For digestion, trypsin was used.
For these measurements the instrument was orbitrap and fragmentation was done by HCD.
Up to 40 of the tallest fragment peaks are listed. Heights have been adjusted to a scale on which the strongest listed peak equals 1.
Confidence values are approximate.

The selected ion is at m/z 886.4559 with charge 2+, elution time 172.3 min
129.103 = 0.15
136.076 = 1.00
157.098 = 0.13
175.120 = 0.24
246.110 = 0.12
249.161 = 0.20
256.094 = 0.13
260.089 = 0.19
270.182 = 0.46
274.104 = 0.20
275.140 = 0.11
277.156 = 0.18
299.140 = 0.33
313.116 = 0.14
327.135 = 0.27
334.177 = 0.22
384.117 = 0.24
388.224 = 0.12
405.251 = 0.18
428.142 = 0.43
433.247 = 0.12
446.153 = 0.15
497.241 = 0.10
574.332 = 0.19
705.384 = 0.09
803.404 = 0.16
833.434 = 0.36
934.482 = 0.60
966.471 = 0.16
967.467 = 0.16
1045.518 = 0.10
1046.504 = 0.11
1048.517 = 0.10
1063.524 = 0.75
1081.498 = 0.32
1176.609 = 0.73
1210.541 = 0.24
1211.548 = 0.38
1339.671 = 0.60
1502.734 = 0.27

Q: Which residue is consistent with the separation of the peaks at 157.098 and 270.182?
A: The separation is 113.084, consistent with leucine or isoleucine (L/I) at residue mass 113.084.

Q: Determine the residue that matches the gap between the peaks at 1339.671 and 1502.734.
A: A residue mass of 163.063, that of tyrosine (Y), matches the observed gap of 163.063.

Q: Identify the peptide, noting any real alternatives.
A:
1. VGIYYLETGASMRPSK: confident

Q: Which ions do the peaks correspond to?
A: 129.103 -> a2, 136.076 -> immonium Y, 157.098 -> b2, 249.161 -> int(IY-CO), 270.182 -> b3, 277.156 -> int(IY), 299.140 -> int(YY-CO), 327.135 -> int(YY), 334.177 -> int(GIY), 405.251 -> a4, 433.247 -> b4, 497.241 -> int(GIYY), 833.434 -> y8, 934.482 -> y9, 1045.518 -> y10-H2O, 1046.504 -> y10-NH3, 1063.524 -> y10, 1176.609 -> y11, 1339.671 -> y12, 1502.734 -> y13

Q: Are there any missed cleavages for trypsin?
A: It has none.

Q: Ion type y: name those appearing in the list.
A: y8, y9, y10, y11, y12 and y13.

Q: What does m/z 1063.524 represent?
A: The ion at m/z 1063.524 is y10, corresponding to the last 10 residues (ETGASMRPSK), charge 1+.